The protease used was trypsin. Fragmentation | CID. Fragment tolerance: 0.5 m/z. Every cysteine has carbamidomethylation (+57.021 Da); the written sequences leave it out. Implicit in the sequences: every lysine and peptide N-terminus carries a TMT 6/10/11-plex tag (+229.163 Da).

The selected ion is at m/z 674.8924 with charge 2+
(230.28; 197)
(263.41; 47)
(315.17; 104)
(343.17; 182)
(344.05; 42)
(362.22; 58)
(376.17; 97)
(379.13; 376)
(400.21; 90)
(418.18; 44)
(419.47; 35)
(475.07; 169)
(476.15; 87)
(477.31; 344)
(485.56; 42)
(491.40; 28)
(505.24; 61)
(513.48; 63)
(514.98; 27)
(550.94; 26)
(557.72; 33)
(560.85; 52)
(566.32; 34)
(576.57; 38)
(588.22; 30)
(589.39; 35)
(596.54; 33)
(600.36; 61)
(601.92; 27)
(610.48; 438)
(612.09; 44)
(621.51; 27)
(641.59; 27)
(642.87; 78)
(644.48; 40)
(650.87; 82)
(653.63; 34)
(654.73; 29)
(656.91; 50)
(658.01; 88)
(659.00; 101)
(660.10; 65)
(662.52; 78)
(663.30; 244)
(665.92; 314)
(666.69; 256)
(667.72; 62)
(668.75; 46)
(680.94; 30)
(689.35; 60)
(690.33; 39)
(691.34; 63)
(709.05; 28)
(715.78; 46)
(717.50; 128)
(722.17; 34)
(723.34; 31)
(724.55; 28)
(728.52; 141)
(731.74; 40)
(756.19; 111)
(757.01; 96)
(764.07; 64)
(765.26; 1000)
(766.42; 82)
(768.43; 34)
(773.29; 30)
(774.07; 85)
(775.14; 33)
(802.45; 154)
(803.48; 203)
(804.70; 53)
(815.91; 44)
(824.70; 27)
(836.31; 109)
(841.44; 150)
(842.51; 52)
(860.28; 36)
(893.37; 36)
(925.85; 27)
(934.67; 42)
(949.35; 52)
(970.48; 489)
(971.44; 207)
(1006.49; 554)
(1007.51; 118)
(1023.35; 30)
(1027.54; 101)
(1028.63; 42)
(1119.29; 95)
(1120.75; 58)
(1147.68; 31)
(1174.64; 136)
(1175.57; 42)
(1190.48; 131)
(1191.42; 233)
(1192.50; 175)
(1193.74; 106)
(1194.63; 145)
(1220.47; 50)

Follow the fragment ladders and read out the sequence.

The precursor ion at m/z 674.8924 carries charge 2+, so its neutral mass is 1347.770 Da.

From the C-terminus, the y series, with water plus one proton (19.018) as its origin:
y? 379.13: +360.11 = a gap that this step does not resolve
y? 836.31: +457.18 = a gap that this step does not resolve
y? 949.35: +113.04 = L/I
y? 1006.49: +57.14 = G
Remaining mass between the last y ion and MH+: 342.29 = L/I with the terminal +229.16

b ladder from the N-terminus, baseline proton = 1.007:
b1 343.17: +342.16 = L/I with the terminal +229.16
b2 400.21: +57.04 = G
b4 600.36: +200.15 = a gap, perhaps A + E, or L/I + S, or T + V
b5 728.52: +128.16 = Q
b6 841.44: +112.92 = L/I
b7 970.48: +129.04 = E
b8 1027.54: +57.06 = G
b9 1174.64: +147.10 = F
Difference between MH+ less water and the last b ion: 156.13 = R

Given the precursor mass, the b ion at 600.36 and the y ion at 836.31 break bonds that are 86.89 apart: S

Peptide match IGLSQLEGFR; calc. mass 1347.771 Da. The ladders do not distinguish L from I.

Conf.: 0.99
Peak labels: 379.13 -> y3, 836.31 -> y7, 949.35 -> y8, 1006.49 -> y9, 343.17 -> b1, 400.21 -> b2, 600.36 -> b4, 728.52 -> b5, 841.44 -> b6, 970.48 -> b7, 1027.54 -> b8, 1174.64 -> b9, 315.17 -> a1, 665.92 -> parent-H2O++, 842.51 -> b6 isotope, 971.44 -> b7 isotope, 1007.51 -> y9 isotope, 1028.63 -> b8 isotope, 1175.57 -> b9 isotope